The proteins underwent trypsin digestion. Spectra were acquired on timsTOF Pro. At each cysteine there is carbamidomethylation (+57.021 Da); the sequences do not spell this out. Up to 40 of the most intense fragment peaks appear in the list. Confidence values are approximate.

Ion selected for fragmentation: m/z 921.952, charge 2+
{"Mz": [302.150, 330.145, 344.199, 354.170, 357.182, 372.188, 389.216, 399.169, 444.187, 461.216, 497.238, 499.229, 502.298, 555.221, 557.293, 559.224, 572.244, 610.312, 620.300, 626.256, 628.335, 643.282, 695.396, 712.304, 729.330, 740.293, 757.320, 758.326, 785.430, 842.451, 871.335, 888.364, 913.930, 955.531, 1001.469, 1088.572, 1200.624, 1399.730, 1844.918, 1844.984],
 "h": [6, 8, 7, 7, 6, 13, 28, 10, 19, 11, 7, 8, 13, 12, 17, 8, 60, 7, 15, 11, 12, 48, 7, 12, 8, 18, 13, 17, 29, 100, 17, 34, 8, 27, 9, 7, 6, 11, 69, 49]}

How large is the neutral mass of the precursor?
Using (m/z − 1.00728) × 2, the mass is 1841.889 Da.

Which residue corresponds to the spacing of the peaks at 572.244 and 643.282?
The match is alanine (A): gap 71.038, residue mass 71.037.

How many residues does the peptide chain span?
A total of 16 residues.

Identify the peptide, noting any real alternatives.
1) (pyro)-QFANQANMIGPWIQNK (prob. 99%)

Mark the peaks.
302.150,a3
330.145,b3
372.188,y3-NH3
389.216,y3
444.187,b4
461.216,int FANQ
502.298,y4
555.221,b5-NH3
572.244,b5
626.256,b6-NH3
643.282,b6
729.330,a7
740.293,b7-NH3
757.320,b7
785.430,y6
842.451,y7
871.335,b8-NH3
888.364,b8
955.531,y8
1200.624,y10
1399.730,y12

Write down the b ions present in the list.
b3, b4, b5, b6, b7 and b8.

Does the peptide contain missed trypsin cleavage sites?
No missed cleavages.

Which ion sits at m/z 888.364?
m/z 888.364 is identified as b8, representing the first 8 residues (QFANQANM), charge 1+.